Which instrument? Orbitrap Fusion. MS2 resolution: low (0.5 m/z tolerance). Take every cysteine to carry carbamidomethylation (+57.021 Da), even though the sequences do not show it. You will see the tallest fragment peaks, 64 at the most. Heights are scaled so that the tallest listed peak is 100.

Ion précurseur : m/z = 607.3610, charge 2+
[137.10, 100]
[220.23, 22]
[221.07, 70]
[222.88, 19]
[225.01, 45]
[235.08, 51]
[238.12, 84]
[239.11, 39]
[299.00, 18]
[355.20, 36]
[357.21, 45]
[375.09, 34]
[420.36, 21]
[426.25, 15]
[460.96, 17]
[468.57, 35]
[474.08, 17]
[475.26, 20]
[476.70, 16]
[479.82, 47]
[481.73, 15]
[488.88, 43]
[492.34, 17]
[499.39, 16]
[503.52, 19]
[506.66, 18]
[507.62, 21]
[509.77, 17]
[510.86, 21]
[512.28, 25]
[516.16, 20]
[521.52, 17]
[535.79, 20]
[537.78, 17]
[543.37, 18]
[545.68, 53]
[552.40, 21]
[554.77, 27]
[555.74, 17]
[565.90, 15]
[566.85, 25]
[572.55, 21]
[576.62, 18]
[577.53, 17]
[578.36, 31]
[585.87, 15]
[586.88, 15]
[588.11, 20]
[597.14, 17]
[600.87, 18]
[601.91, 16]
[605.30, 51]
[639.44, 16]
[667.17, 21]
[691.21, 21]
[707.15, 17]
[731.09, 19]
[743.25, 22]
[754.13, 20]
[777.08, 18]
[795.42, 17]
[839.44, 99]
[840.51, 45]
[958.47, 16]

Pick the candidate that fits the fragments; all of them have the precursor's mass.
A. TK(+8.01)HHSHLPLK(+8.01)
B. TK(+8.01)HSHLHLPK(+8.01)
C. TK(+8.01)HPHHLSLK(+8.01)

C: TK(+8.01)HPHHLSLK(+8.01). Matches among the b and y ions: 7 for A, 6 for B and 9 for C.

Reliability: 0.99
Assigned peaks: {"y_1-H2O": 137.10, "b_2-NH3": 221.07, "b_2": 238.12, "y_3": 355.20, "b_3-H2O": 357.21, "b_3": 375.09, "y_7^2": 420.36, "y_8^2": 488.88, "y_5": 605.30, "y_7": 839.44, "y_7 M+1": 840.51, "y_8-H2O": 958.47}